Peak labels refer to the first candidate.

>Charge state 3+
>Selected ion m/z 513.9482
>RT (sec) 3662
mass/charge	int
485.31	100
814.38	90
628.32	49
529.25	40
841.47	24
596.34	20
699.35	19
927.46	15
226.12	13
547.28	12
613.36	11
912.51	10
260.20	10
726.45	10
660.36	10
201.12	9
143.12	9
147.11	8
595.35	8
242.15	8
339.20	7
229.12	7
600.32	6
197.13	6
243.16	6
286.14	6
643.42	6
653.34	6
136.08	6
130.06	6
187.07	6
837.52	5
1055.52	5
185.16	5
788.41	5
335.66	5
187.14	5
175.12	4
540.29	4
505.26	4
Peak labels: 147.11 y1 | 260.20 y2 | 485.31 y4 | 243.16 y4++ | 613.36 y5 | 726.45 y6 | 841.47 y7 | 912.51 y8 | 529.25 b3 | 628.32 b4 | 699.35 b5 | 814.38 b6 | 927.46 b7 | 1055.52 b8 | 596.34 y5-NH3 | 600.32 a4 | 187.07 AD internal | 201.12 EV-CO internal | 226.12 QP internal | 229.12 EV internal | 242.15 LQ internal | 286.14 VAD internal | 339.20 LQP internal
Suggested sequence: [Carbamidomethyl]-RWEVADLQPQLK
Confidence: likely, 70%
Neutral mass: 1538.823 Da

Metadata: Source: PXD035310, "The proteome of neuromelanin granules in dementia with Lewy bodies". Derived from Homo sapiens. Protease for the digest: trypsin. Run on Orbitrap Fusion Lumos, fragmented with HCD.